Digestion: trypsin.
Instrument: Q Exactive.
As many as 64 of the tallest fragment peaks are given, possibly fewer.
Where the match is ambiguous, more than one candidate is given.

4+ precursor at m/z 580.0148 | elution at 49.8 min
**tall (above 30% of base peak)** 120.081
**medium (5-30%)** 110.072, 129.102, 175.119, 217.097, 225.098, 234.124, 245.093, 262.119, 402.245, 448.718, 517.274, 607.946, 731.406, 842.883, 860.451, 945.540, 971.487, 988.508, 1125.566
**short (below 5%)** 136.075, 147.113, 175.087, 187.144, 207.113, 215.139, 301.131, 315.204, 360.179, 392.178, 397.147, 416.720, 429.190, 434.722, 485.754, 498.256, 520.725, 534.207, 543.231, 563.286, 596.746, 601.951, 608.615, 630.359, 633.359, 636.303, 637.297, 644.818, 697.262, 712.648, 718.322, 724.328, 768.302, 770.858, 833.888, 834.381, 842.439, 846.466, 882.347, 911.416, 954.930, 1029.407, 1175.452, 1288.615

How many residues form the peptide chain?
19 amino acid residues.

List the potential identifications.
* FNFSHGSHDYHQETIDNLR | near certain

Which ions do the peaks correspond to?
Imm-H (110.072); Imm-F (120.081); Imm-Y (136.075); y1 (175.119); internal TI-28 (187.144); internal TI (215.139); internal SH (225.098); a2 (234.124); b2-17 (245.093); b2 (262.119); internal YH (301.131); internal GSHD (397.147); y3 (402.245); internal YHQ (429.190); y8-18^2+ (485.754); y4 (517.274); y9^2+ (563.286); b10^2+ (596.746); y15^3+ (607.946); y5 (630.359); y10-17^2+ (636.303); y10^2+ (644.818); y6 (731.406); y12^2+ (770.858); y14-18^2+ (833.888); y14-17^2+ (834.381); y7-18 (842.439); y14^2+ (842.883); y7 (860.451); y15^2+ (911.416); y16^2+ (954.930); y8-17 (971.487); y8 (988.508); b9 (1029.407); y9 (1125.566); b10-17 (1175.452); y10 (1288.615)

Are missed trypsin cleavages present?
None.

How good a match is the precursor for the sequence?
m/z (calc) = 580.0150; error = -0.3 ppm.

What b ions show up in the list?
b2, b9 and b10.

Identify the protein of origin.
Pyruvate kinase (LOC101265671, A0A3Q7EDU1), residues 81 to 99.